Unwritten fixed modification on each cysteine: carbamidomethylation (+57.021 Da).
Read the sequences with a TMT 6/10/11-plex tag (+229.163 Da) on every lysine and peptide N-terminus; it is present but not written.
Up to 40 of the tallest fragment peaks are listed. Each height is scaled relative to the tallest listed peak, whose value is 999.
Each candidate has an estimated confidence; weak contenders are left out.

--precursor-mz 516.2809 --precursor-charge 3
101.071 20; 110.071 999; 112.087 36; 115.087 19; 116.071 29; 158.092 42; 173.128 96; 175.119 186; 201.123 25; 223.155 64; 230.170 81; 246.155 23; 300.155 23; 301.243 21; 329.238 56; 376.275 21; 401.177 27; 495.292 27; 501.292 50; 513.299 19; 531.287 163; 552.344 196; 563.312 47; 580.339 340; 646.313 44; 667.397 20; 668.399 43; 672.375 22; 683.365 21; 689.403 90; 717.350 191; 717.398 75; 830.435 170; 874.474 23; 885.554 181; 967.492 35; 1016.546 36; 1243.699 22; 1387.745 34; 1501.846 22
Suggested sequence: VNHHLADLNER
Assignment confidence: confident, 99%
Modifications: only the fixed ones
Molecular formula: C63[13C]4H108N21[15N]O20
Calculated mass: 1545.8215 Da
Explained intensity: 79%
Bond coverage: 7 of 10
Protein's organism: Nematostella vectensis
Labelled peaks: 110.071 is imm H | 112.087 is imm R-NH3 | 158.092 is y1-NH3+ | 175.119 is y1+ | 230.170 is cleaved tag | 300.155 is LAD internal | 301.243 is a1+ | 329.238 is b1+ | 401.177 is y3-NH3+ | 531.287 is y4+ | 552.344 is a3+ | 563.312 is b3-NH3+ | 580.339 is b3+ | 646.313 is y5+ | 689.403 is a4+ | 717.350 is y6+ | 717.398 is b4+ | 830.435 is y7+ | 967.492 is y8+ | 1016.546 is b7+

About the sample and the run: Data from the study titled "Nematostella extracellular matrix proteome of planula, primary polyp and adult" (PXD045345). The sample was sourced from Nematostella vectensis. Digest: trypsin. Instrument used: Q Exactive.